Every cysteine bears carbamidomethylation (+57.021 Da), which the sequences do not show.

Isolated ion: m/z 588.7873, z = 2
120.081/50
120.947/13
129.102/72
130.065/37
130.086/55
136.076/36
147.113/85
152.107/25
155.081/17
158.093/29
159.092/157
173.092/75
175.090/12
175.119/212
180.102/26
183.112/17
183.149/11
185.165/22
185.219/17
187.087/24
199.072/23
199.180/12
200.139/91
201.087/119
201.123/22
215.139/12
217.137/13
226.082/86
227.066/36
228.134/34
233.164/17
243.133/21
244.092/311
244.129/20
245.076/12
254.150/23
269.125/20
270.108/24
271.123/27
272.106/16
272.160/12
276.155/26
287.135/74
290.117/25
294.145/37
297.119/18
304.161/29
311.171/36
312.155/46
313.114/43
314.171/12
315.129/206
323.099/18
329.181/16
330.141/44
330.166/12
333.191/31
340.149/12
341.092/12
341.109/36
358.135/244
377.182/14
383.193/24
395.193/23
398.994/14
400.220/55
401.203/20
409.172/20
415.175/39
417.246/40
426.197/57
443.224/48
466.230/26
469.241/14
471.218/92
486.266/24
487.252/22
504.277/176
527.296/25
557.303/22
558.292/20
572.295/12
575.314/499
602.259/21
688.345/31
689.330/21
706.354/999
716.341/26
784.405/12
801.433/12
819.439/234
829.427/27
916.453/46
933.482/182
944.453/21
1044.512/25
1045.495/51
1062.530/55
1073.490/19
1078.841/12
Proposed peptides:
1. [Carbamyl]-AENIMASLER - confident
Modifications: carbamylation on the N-terminus | Precursor error: -0.4 ppm | Share of listed intensity explained: 68% | Bond coverage: 9 of 9 | Protein: Dedicator of cytokinesis protein 11 (DOCK11, Q5JSL3) | Residues: 300-309 | Taxon: Homo sapiens | Residues whose order the peaks leave open: none
Annotation:
y1+	175.12
y2+	304.16
y3+	417.25
y4+	504.28
y5+	575.31
y6+	706.35
y7+	819.44
y8+	933.48
y9+	1062.53
b2+	244.09
b3+	358.14
b4+	471.22
b5+	602.26
y1-NH3+	158.09
y2-NH3+	287.14
y3-NH3+	400.22
y4-H2O+	486.27
y4-NH3+	487.25
y5-H2O+	557.30
y5-NH3+	558.29
y6-H2O+	688.35
y6-NH3+	689.33
y7-H2O+	801.43
y8-NH3+	916.45
y9-H2O+	1044.51
y9-NH3+	1045.50
b2-H2O+	226.08
b3-NH3+	341.11
a3+	330.14
a4+	443.22
internal SL-H2O	183.11
internal NI-CO	200.14
internal SL	201.12
internal LE-CO	215.14
internal NI	228.13
internal LE	243.13
internal ASL-H2O	254.15
internal MAS-H2O	272.11
internal ASL	272.16
internal MAS	290.12
internal SLE-H2O	312.16
internal SLE	330.17
internal ASLE	401.20

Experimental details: Sample from Homo sapiens. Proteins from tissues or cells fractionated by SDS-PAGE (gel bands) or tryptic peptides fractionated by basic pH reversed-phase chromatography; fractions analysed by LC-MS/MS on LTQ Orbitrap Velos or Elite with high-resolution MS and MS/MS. The sample: clinical group: histologically normal; time: adult; material: CD4+ T cells; extract: basic reversed-phase peptide fractionation; method: basic reversed-phase fractionation, LTQ Orbitrap Elite; fraction: 04. Cleavage enzyme: trypsin. Ions fragmented via HCD.